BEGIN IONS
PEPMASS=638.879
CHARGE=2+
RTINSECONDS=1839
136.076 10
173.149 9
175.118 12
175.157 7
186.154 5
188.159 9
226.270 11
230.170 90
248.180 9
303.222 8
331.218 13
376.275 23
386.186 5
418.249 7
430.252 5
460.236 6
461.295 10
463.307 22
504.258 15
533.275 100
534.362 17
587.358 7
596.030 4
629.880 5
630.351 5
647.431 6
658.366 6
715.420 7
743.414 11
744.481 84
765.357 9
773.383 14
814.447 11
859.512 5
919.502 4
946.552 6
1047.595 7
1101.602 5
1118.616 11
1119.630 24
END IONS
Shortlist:
1. (+229.16)-TSDPLASK(+229.16) (prob. 99%)
Modified residues: a TMT 6/10/11-plex tag on the N-terminus and a TMT 6/10/11-plex tag on K8
Elemental formula: C50[13C]8H99N11[15N]2O18
Calculated monoisotopic mass: 1275.7440 Da
Share of listed intensity explained: 64%
Cleavages seen: 7 of 7
Observed mass: 1275.743 Da
Residues the ladder does not order: none
Fragment annotation:
230.170  intact tag
303.222  a1
331.218  b1
376.275  y1
418.249  b2
430.252  y6++
463.307  y2
533.275  b3
629.880  precursor-H2O++
647.431  y4
715.420  a5
743.414  b5
744.481  y5
814.447  b6
859.512  y6
946.552  y7

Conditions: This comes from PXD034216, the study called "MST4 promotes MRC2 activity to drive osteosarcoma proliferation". Taxonomy: Homo sapiens. Sample details: strain: SaOS-2; material: osteosarcoma cells; tmt mix: MST4 overexpression and empty vector control, three replicates each. Proteins were subjected to digestion with trypsin. Instrument and fragmentation method: Orbitrap Fusion, HCD.